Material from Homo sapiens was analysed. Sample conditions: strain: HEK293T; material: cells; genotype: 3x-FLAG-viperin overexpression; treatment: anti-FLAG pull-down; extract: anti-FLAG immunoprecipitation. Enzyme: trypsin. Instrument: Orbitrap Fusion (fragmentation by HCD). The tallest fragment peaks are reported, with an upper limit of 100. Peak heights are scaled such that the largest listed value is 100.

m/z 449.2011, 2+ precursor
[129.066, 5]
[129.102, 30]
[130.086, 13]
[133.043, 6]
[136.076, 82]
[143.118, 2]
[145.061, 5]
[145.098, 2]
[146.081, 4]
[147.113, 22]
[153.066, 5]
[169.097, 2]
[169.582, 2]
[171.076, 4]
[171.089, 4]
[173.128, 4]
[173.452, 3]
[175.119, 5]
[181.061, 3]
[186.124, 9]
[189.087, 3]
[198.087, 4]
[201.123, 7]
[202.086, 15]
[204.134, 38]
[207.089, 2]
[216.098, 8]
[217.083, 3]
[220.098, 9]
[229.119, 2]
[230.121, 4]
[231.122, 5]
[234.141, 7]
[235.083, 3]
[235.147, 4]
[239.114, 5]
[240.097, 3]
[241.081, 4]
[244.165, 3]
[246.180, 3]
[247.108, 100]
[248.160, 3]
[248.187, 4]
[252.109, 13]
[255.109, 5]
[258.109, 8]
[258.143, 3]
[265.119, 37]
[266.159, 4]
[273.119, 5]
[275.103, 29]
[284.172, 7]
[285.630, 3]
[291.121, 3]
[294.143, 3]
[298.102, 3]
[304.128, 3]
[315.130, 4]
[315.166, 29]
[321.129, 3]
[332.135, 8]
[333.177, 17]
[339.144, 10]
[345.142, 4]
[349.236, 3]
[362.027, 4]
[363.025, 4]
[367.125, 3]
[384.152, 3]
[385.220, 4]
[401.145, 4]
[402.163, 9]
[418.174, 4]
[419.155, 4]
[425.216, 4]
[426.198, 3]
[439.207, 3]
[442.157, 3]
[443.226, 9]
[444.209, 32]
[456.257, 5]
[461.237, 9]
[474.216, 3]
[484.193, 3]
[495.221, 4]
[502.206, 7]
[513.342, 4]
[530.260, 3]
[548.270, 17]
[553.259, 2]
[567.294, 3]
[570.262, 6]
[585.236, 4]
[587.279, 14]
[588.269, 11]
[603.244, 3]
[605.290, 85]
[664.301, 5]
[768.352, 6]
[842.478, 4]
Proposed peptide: EYGSQEGK (confidence 99%)
Elemental formula: C37H56N10O16
Theoretical neutral mass: 896.3876 Da
Precursor error: +0.1 ppm
Matched intensity: 59%
Backbone bonds with an ion: 7 of 7
Protein match: RNA-binding protein 10 (RBM10, P98175)
Protein positions: 47-54
Species: Homo sapiens
Observed mass: 896.388 Da
Ion assignments: y1-18 (129.102), y1-17 (130.086), Y immonium (136.076), int GS (145.061), y1 (147.113), y2-18 (186.124), int SQ-18 (198.087), y2 (204.134), int SQ (216.098), y4^2 (231.122), int QE-18 (240.097), int GSQ-18 (255.109), int QE (258.109), a2 (265.119), int GSQ (273.119), b2-18 (275.103), y6-18^2 (294.143), int QEG (315.130), y3-18 (315.166), y3 (333.177), int SQE (345.142), int GSQE (402.163), b4-18 (419.155), y4-18 (443.226), y4-17 (444.209), y4 (461.237), y5-18 (530.260), y5 (548.270), y6-18 (587.279), y6-17 (588.269), y6 (605.290), y7 (768.352)
Likely interfering peptide: HNSYTC(+57.02)EATHK (3+), giving b2 (252.109), y2 (284.172), b3 (339.144), y3 (385.220), y4 (456.257), b4 (502.206)